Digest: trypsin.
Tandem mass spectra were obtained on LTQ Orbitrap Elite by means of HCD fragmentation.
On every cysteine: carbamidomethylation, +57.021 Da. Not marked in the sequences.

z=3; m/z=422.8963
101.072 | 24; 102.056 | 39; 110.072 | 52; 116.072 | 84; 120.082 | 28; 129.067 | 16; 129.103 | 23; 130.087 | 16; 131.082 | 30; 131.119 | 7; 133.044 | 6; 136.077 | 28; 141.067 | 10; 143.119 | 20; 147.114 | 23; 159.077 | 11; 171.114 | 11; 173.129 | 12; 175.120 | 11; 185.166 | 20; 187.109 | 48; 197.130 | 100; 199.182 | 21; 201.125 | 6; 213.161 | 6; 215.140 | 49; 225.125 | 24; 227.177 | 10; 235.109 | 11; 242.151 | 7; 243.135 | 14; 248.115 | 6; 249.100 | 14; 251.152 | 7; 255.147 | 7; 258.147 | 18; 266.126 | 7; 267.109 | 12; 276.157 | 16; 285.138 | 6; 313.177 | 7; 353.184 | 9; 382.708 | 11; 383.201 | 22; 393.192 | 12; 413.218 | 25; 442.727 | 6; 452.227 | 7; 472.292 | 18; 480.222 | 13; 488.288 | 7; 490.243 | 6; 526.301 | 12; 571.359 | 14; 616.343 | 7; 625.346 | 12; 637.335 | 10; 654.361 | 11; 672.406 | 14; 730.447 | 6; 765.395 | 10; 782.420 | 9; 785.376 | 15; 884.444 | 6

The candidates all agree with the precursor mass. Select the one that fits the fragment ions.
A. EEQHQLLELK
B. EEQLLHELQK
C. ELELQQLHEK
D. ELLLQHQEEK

Best fit: C
A count of matched b and y ions gives 1 for A, 2 for B, 7 for C and 3 for D.

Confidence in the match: very high, 99%
Assigned peaks: 101.072 -> imm(Q), 102.056 -> a1, 110.072 -> imm(H), 129.103 -> y1-H2O, 130.087 -> y1-NH3, 147.114 -> y1, 215.140 -> a2, 225.125 -> b2-H2O, 243.135 -> b2, 258.147 -> y2-H2O, 276.157 -> y2, 382.708 -> y6-H2O(2+), 383.201 -> y6-NH3(2+), 413.218 -> y3, 526.301 -> y4, 637.335 -> y5-NH3, 654.361 -> y5, 765.395 -> y6-NH3, 782.420 -> y6